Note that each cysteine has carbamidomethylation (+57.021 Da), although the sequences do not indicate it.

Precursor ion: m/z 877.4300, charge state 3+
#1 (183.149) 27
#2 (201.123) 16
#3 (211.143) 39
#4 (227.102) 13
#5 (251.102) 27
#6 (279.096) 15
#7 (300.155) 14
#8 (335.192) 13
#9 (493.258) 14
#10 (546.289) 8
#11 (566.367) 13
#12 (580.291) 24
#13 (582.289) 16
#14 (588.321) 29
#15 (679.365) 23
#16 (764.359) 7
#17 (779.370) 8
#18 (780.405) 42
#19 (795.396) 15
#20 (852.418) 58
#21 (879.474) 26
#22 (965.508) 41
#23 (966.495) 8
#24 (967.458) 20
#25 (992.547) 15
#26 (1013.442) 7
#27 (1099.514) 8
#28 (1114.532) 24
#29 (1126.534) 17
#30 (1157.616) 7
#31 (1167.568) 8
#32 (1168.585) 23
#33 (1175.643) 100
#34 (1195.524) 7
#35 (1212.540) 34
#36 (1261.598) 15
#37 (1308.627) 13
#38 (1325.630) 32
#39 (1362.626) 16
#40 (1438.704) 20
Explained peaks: 300.155 -> internal-DLA; 580.291 -> b4; 588.321 -> b9 2+; 679.365 -> b5; 967.458 -> y15-H2O 2+; 1157.616 -> b9-H2O; 1175.643 -> b9
Top candidate: (ac)-WTHLVDPKRFIDDLAQCWCK - 0.60
Measured neutral mass: 2629.268 Da

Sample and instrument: Source organism: Homo sapiens. Experimental condition: material: serum antibodies; clinical group: pemphigus; extract: desmoglein affinity column unbound fraction; method: LC-MS/MS, Q Exactive Plus. The fragmentation method was HCD.